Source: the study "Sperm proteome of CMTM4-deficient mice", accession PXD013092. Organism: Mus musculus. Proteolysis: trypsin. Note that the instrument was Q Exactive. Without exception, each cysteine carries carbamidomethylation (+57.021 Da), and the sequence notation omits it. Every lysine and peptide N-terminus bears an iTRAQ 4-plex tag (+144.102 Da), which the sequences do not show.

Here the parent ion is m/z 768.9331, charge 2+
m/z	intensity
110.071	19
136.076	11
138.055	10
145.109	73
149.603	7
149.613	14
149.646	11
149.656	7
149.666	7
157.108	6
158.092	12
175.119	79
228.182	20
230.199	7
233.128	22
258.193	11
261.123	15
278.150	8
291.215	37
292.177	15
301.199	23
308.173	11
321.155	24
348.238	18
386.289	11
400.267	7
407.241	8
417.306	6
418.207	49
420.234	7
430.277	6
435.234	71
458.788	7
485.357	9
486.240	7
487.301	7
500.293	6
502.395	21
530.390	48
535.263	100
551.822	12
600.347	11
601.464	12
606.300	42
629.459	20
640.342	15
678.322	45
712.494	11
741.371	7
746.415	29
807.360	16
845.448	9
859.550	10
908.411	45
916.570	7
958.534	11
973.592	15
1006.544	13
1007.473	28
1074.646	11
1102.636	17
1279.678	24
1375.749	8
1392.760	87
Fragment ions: 175.12 y1 +R, 435.23 y3 +PY, 678.32 y6 +GGE, 807.36 y7 +E, 908.41 y8 +T, 1007.47 y9 +V, 1279.68 y10 +K, 640.34 y10 2+, 258.19 b1 +L, 530.39 b2 +K, 629.46 b3 +V, 859.55 b5 +TE, 430.28 b5 2+, 916.57 b6 +G, 458.79 b6 2+, 973.59 b7 +G, 487.30 b7 2+, 1102.64 b8 +E, 551.82 b8 2+, 600.35 b9 2+ +P, 157.11 y1-H2O, 158.09 y1-NH3, 321.16 y2-NH3, 418.21 y3-NH3, 712.49 b4-H2O, 230.20 a1, 502.40 a2, 601.46 a3, 1074.65 a8, 233.13 internal PY-CO, 261.12 internal PY, 136.08 immonium Y, 145.11 tag ion
Shortlist:
1. LKVTEGGEPYR (very strong, 99%)
Mods: only the fixed ones
Calculated monoisotopic mass: 1535.8551 Da
Mass error: -2.3 ppm
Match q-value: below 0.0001
Organism: Mus musculus
Neutral mass: 1535.852 Da
Order not shown by the fragments: none